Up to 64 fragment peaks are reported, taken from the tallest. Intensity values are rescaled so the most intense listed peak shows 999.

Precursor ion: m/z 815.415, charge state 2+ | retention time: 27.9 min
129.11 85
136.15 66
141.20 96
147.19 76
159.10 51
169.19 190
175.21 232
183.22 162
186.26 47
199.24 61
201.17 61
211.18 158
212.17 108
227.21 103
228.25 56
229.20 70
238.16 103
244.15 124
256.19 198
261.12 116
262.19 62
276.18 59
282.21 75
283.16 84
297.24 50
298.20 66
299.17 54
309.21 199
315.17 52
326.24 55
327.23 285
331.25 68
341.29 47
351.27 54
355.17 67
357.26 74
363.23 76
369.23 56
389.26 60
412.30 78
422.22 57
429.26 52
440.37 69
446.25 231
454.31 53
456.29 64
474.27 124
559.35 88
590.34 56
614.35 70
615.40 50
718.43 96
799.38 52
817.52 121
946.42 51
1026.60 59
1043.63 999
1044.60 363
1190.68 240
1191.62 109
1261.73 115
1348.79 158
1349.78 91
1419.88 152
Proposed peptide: IPASAFPEVQSNVDR (very strong)
Modifications: none | Molecular formula: C71H112N20O24 | Theoretical neutral mass: 1628.8158 Da | Intensity explained: 51% | Bonds covered: 11 of 14 | Measured neutral mass: 1628.815 Da | Order taken from the database: I1-P2, S11-N12, V13-D14
Annotation:
129.11 85 unknown
136.15 66 unknown
141.20 96 unknown
147.19 76 unknown
159.10 51 unknown
169.19 190 unknown
175.21 232 y1
183.22 162 a2
186.26 47 unknown
199.24 61 unknown
201.17 61 unknown
211.18 158 b2
212.17 108 unknown
227.21 103 unknown
228.25 56 unknown
229.20 70 unknown
238.16 103 unknown
244.15 124 unknown
256.19 198 unknown
261.12 116 unknown
262.19 62 unknown
276.18 59 unknown
282.21 75 b3
283.16 84 unknown
297.24 50 unknown
298.20 66 unknown
299.17 54 unknown
309.21 199 unknown
315.17 52 unknown
326.24 55 unknown
327.23 285 unknown
331.25 68 unknown
341.29 47 a4
351.27 54 b4-H2O
355.17 67 unknown
357.26 74 unknown
363.23 76 unknown
369.23 56 b4
389.26 60 y3
412.30 78 a5
422.22 57 b5-H2O
429.26 52 unknown
440.37 69 b5
446.25 231 unknown
454.31 53 unknown
456.29 64 unknown
474.27 124 unknown
559.35 88 a6
590.34 56 y5
614.35 70 unknown
615.40 50 unknown
718.43 96 y6
799.38 52 unknown
817.52 121 y7
946.42 51 y8
1026.60 59 y9-NH3
1043.63 999 y9
1044.60 363 y9 M+1
1190.68 240 y10
1191.62 109 y10 M+1
1261.73 115 y11
1348.79 158 y12
1349.78 91 y12 M+1
1419.88 152 y13

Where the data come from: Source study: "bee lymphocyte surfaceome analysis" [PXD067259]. Sample: Apis mellifera. Recorded for this sample: material: hemocytes; extract: cell-surface tryptic shaving peptides. Enzymatic digestion was performed using trypsin. Acquisition details: instrument Orbitrap Exploris 240, fragmentation HCD. The fragment scans are low resolution (about ±0.5 m/z).